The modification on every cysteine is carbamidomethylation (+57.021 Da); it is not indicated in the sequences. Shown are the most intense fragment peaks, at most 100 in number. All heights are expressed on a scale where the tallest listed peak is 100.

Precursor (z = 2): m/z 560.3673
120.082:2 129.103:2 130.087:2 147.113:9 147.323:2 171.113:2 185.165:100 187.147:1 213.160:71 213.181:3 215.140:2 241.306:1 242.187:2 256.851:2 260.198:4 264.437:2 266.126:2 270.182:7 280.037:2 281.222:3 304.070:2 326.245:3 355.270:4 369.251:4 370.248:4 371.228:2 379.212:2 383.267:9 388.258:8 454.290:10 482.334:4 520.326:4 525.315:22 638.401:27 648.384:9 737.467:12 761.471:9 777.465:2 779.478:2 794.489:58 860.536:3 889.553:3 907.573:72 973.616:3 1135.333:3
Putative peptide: IVIGVLHQLK [secure]
Modified residues: none; Molecular formula: C53H94N14O12; Matched intensity: 90%; Source protein: Max-like protein X (MLX, Q9UH92); Position in protein: 285-294; Protein's organism: Homo sapiens; Observed mass: 1118.720 Da; Order not shown by the fragments: I1-V2
Fragment annotation:
- 147.113: y1
- 260.198: y2
- 388.258: y3
- 525.315: y4
- 638.401: y5
- 737.467: y6
- 794.489: y7
- 907.573: y8
- 454.290: y8^2
- 213.160: b2
- 326.245: b3
- 383.267: b4
- 482.334: b5
- 860.536: b8
- 973.616: b9
- 129.103: y1-H2O
- 130.087: y1-NH3
- 242.187: y2-H2O
- 370.248: y3-H2O
- 371.228: y3-NH3
- 777.465: y7-NH3
- 185.165: a2
- 355.270: a4
- 171.113: internal-IG
- 266.126: internal-HQ
- 270.182: internal-VIG
- 369.251: internal-VIGV
- 379.212: internal-LHQ

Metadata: The sample analysed here came from Homo sapiens. Fragmentation: HCD.